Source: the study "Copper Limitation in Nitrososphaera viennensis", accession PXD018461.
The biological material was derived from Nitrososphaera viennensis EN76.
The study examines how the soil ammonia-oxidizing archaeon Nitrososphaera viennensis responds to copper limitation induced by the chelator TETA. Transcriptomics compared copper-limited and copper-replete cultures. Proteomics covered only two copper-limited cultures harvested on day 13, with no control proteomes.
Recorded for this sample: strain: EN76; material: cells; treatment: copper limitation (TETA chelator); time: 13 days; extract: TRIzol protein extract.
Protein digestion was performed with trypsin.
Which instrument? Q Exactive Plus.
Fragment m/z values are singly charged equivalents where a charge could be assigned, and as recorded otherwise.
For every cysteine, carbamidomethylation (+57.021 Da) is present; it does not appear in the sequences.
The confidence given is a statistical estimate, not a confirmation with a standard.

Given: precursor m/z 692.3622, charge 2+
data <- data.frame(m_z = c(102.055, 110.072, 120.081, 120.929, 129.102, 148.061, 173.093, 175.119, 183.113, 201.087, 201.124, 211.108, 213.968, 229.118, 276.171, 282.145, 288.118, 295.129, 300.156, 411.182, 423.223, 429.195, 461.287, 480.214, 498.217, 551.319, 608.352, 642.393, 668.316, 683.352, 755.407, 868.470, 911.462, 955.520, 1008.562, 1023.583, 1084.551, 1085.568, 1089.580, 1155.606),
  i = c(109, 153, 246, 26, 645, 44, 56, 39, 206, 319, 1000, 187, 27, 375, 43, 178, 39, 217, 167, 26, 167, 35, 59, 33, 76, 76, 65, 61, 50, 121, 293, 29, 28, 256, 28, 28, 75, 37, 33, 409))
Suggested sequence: EVAESLGFKKFE [0.99]
Elemental formula: C64H98N14O20
Calculated monoisotopic mass: 1382.7082 Da
Error: +1.2 ppm
Share of listed intensity explained: 77%
Backbone bonds with an ion: 8 of 11
Taxon: Nitrososphaera viennensis
Measured neutral mass: 1382.710 Da
Residues the ladder does not order: E1-V2, S5-L6, G7-F8
Fragment annotation: 102.055 (a1), 120.081 (imm. F), 148.061 (y1), 173.093 (AE-CO internal), 201.087 (AE internal), 201.124 (a2), 211.108 (b2-H2O), 229.118 (b2), 276.171 (FK internal), 282.145 (b3-H2O), 288.118 (AES internal), 295.129 (y2), 300.156 (b3), 411.182 (b4-H2O), 423.223 (y3), 429.195 (b4), 461.287 (GFKK internal), 498.217 (b5-H2O), 551.319 (y4), 668.316 (b7-H2O), 683.352 (precursor-H2O^2+), 755.407 (y6), 955.520 (y8), 1084.551 (y9), 1089.580 (b10), 1155.606 (y10)